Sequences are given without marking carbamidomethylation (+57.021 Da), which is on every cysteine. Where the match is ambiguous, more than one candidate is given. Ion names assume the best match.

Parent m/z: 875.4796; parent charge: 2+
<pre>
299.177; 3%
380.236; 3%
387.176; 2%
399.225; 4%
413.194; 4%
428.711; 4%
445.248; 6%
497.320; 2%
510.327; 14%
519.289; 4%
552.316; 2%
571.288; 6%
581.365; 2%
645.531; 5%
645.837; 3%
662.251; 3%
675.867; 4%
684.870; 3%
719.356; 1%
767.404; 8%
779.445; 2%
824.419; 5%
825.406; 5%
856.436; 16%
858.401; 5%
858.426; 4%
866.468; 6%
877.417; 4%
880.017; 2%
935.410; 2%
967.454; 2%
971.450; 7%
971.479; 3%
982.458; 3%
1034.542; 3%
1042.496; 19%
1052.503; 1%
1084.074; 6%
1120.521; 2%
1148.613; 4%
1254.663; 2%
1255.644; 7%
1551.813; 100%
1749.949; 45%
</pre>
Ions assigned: {"y(5)": 519.29, "y(7) +AE": 719.36, "y(8) +H": 856.44, "y(8)^2+": 428.71, "y(9) +D": 971.45, "y(10) +A": 1042.50, "y(11)^2+ +V": 571.29, "y(12) +L": 1254.66, "y(15) +PSL": 1551.81, "y(13)-NH3^2+": 675.87, "y(15)-H2O^2+": 767.40, "prec-H2O^2+": 866.47, "prec": 1749.95, "int. LVAD": 399.23, "int. PSLLV": 510.33, "int. PSLLVA": 581.37}
Suggested sequence: VVPSLLVADHAESSAVR (prob. 99%)
Theoretical neutral mass: 1748.9421 Da | Precursor mass error: +1.5 ppm

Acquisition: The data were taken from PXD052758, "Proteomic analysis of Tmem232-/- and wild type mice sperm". The sample is from Mus musculus. Experimental condition: material: sperm from caudal epididymis; time: 8 weeks old; multiplexed genotypes: Tmem232 knockout and wild type. Cleaved with trypsin. Mass spectrometer: timsTOF Pro. These are deconvoluted peaks, so an ion of higher charge, the precursor included, can appear at its 1+ m/z.